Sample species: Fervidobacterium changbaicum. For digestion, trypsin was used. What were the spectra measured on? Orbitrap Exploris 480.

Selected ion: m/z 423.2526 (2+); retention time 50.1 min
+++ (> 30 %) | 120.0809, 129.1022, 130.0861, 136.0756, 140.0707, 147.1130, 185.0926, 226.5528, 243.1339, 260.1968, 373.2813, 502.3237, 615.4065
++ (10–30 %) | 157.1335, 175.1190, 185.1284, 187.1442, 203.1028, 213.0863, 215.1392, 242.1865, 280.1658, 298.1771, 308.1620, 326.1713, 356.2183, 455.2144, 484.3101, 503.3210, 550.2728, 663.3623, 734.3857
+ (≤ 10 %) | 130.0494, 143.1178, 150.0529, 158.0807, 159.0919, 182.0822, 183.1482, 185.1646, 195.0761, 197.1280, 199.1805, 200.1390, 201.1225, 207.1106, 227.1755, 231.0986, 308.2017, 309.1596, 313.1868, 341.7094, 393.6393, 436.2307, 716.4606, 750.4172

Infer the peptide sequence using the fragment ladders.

The neutral mass is 844.491 Da for the 2+ precursor at m/z 423.2526.

y fragments, read from the C-terminus, starting with one water and one proton (19.018):
y1 147.1130: +128.0952 = K
y2 260.1968: +113.0838 = L/I
y3 373.2813: +113.0845 = L/I
y4 502.3237: +129.0424 = E
y5 615.4065: +113.0828 = L/I
y6 716.4606: +101.0541 = T
Delta mass, final y ion to intact peptide (MH+): 129.04 = E

The match is the peptide ETIEILK. Its calculated mass is 844.491 Da. Caveat: nothing in these steps tells L from I.

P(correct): 98%
Ion assignments: y(1)-H2O 129.1022, y(1)-NH3 130.0861, y(1) 147.1130, int(TI-CO) 187.1442, int(TI-H2O) 197.1280, int(IL-CO) 199.1805, a(2) 203.1028, b(2)-H2O 213.0863, int(TI) 215.1392, int(IL) 227.1755, b(2) 231.0986, y(2)-H2O 242.1865, int(IE) 243.1339, y(2) 260.1968, b(3)-H2O 326.1713, int(IEI) 356.2183, y(3) 373.2813, b(4)-H2O 455.2144, y(4)-H2O 484.3101, y(4) 502.3237, y(5) 615.4065, y(6) 716.4606